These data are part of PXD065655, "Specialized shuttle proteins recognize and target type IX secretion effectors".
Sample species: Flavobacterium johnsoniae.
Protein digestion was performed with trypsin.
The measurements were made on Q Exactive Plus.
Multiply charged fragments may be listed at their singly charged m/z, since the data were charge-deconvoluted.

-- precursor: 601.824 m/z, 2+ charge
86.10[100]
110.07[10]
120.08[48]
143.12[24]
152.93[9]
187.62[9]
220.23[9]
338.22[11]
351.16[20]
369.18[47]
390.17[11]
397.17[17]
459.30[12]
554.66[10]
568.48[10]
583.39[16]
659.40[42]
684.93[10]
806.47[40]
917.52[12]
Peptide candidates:
  [Gln->pyro-Glu]-QDGIFSLAQIK - high, 90%
Mods: cyclisation to pyroglutamate on the N-terminus; Molecular formula: C55H87N13O17; Calculated mass: 1201.6343 Da; Bonds covered: 3 of 10; Protein: Peptidase family S33 (Fjoh_0592, A5FMD7); Position in protein: 246-256; Organism: Flavobacterium johnsoniae; Measured neutral mass: 1201.633 Da; Residues the ladder does not order: Q1-I4, S6-L7, A8-K11
Fragment matches: 86.10 = L/I immonium, 120.08 = F immonium, 369.18 = a4, 397.17 = b4, 459.30 = y4, 659.40 = y6, 806.47 = y7